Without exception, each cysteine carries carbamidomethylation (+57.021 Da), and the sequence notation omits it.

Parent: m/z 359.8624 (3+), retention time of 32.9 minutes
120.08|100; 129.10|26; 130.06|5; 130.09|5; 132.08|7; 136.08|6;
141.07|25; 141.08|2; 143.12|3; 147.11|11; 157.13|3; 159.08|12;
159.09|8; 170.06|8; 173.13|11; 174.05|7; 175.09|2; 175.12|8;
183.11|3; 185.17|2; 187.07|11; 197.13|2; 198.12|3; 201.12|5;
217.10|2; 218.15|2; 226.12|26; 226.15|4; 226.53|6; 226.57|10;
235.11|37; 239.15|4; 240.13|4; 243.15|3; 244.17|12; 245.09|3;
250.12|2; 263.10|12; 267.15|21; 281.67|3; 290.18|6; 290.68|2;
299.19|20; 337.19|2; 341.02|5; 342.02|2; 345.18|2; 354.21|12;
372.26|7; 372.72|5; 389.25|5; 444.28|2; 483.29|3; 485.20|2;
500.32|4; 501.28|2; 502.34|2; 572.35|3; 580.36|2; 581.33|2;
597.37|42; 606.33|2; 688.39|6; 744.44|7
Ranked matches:
1) ADFFPQKPK (99%)
Mods: none; Molecular formula: C52H76N12O13; Explained intensity: 63%; Bonds covered: 7 of 8; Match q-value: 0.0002; Order not fixed by the main ion series: A1-D2
Matched peaks: 120.08 = immonium F, 129.10 = y1-H2O, 130.09 = y1-NH3, 147.11 = y1, 159.08 = a2, 187.07 = b2, 198.12 = PQ-CO internal, 226.12 = PQ internal, 226.15 = y2-H2O, 235.11 = DF-CO internal, 244.17 = y2, 263.10 = DF internal, 290.68 = y5-NH3++, 299.19 = y5++, 354.21 = PQK internal, 372.26 = y3, 372.72 = y6++, 483.29 = y4-NH3, 500.32 = y4, 501.28 = FPQK internal, 597.37 = y5, 744.44 = y6

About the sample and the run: Sample: Fervidobacterium pennivorans DSM 9078. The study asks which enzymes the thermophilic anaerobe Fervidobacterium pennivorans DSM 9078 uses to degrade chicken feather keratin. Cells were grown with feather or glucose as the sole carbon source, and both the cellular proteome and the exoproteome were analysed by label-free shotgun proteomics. Conditions of this sample: strain: DSM 9078; genome: CP003260. Digestion protease: trypsin. Mass spectrometer used: Orbitrap Exploris 480.